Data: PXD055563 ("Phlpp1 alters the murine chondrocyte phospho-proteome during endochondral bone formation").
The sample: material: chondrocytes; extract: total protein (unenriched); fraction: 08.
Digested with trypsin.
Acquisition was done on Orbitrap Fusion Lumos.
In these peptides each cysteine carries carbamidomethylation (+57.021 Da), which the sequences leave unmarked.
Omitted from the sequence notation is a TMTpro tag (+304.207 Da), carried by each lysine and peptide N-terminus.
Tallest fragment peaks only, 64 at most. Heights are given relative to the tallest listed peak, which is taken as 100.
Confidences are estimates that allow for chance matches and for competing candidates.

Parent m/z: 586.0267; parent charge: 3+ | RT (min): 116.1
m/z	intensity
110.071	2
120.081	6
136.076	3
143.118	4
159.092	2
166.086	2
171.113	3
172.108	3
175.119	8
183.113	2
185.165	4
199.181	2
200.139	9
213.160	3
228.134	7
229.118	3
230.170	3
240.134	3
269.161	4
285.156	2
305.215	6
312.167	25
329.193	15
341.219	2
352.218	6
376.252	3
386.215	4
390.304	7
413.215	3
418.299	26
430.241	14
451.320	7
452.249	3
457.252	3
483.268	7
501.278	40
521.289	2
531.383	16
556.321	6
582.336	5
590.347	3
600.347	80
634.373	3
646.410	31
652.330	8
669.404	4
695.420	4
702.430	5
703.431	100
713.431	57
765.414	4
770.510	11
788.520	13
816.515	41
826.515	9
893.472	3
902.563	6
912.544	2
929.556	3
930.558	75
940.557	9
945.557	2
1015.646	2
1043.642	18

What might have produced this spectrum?
- LLN(deam)GINIIVATPGR - 0.99

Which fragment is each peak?
y1 175.119
y3 329.193
y4 430.241
y5 501.278
y6 600.347
y7 713.431
y8 826.515
y9 940.557
b1 418.299
b2 531.383
b3 646.410
b4 703.431
b5 816.515
b6 930.558
b7 1043.642
y3-NH3 312.167
y4-NH3 413.215
y5-H2O 483.268
y6-H2O 582.336
y7-H2O 695.420
b6-H2O 912.544
a1 390.304
a5 788.520
a6 902.563
a7 1015.646
int GI-CO 143.118
int GI 171.113
int IV-CO 185.165
int IN-CO 200.139
int IV 213.160
int IN 228.134
int LN(deam) 229.118
int GIN 285.156
int INI 341.219
intact tag 305.215

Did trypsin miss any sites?
Zero.